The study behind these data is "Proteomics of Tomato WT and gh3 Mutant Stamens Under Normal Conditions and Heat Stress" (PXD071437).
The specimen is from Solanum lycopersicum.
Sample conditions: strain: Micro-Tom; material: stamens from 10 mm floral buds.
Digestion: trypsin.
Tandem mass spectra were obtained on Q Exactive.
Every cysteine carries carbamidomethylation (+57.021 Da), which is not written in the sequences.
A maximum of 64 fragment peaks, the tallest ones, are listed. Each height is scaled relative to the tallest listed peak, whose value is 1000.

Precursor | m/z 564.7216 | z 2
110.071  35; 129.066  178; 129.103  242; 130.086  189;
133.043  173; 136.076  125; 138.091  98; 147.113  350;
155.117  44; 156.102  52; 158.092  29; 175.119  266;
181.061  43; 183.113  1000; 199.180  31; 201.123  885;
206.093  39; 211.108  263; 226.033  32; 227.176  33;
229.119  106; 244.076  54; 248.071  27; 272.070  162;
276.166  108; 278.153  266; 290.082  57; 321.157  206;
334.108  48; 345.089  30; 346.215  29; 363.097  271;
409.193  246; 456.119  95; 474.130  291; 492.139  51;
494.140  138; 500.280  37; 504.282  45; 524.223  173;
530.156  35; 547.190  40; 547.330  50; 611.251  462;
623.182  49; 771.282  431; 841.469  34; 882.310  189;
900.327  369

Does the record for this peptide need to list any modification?
No, nothing to report.

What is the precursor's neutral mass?
The neutral mass is 1127.429 Da, from (m/z − 1.00728) × 2.

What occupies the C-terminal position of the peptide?
Lysine (K)

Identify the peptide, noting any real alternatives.
EVECSDMMK (prob. 0.99)

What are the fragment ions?
147.113 [y(1)+]; 278.153 [y(2)+]; 409.193 [y(3)+]; 524.223 [y(4)+]; 611.251 [y(5)+]; 771.282 [y(6)+]; 900.327 [y(7)+]; 229.119 [b(2)+]; 129.103 [y(1)-H2O+]; 130.086 [y(1)-NH3+]; 882.310 [y(7)-H2O+]; 211.108 [b(2)-H2O+]; 201.123 [a(2)+]; 248.071 [internal-CS]; 272.070 [internal-EC-H2O]; 290.082 [internal-EC]; 334.108 [internal-SDM]; 345.089 [internal-CSD-H2O]; 363.097 [internal-CSD]; 492.139 [internal-ECSD]; 494.140 [internal-CSDM]; 133.043 [imm(C(cam))]

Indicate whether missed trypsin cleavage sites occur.
None.